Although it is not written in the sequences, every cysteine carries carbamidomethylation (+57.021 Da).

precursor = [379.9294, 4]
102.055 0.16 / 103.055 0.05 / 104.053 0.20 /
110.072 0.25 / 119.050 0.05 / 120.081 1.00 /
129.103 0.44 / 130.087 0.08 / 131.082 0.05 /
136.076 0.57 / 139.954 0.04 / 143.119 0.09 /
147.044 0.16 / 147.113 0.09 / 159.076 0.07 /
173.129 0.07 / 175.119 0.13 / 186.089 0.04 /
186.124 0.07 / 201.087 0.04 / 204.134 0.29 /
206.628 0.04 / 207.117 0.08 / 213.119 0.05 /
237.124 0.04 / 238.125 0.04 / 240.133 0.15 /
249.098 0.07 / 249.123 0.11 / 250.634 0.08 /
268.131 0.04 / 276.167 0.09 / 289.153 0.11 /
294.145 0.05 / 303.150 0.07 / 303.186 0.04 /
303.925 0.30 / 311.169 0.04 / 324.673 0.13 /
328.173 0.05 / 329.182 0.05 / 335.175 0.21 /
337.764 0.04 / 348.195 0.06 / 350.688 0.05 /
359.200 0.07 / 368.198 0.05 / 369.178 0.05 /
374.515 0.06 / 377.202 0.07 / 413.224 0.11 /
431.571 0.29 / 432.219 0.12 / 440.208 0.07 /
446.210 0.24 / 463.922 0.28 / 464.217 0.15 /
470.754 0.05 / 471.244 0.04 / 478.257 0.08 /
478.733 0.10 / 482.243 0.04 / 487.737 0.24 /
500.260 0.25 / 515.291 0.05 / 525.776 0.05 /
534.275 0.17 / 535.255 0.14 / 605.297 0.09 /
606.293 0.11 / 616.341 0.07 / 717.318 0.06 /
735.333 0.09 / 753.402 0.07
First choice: YQHEQMSISHTR
Reliability: fairly high
Other candidates: none found
Modifications: none
Elemental formula: C63H97N21O21S
Intensity explained: 22%
Bond coverage: 5 of 11
Protein match: Thyroid hormone receptor interactor 11 (Trip11, B2RY51)
Organism: Mus musculus
Measured neutral mass: 1515.688 Da
Order not fixed by the main ion series: Y1-M6, S7-I8
Fragment ions:
102.055	imm E
104.053	imm M
110.072	imm H
136.076	imm Y
175.119	y1
207.117	y3^2+
250.634	y4^2+
276.167	y2
350.688	y6^2+
413.224	y3
471.244	y8-18^2+
482.243	y4-18
500.260	y4
Probably mixed in: FEKEAAEMGK, charge 3, m/z 380.52; its peaks: y1 147.113, y2 204.134, y3 335.175, y4 464.217, y5 535.255, b5 605.297, y6 606.293, y7 735.333

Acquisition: The sample was obtained from Mus musculus. Conditions of this sample: genotype: wild type; health: healthy. Proteins were cut into peptides with trypsin. Acquisition: HCD on Q Exactive HF-X.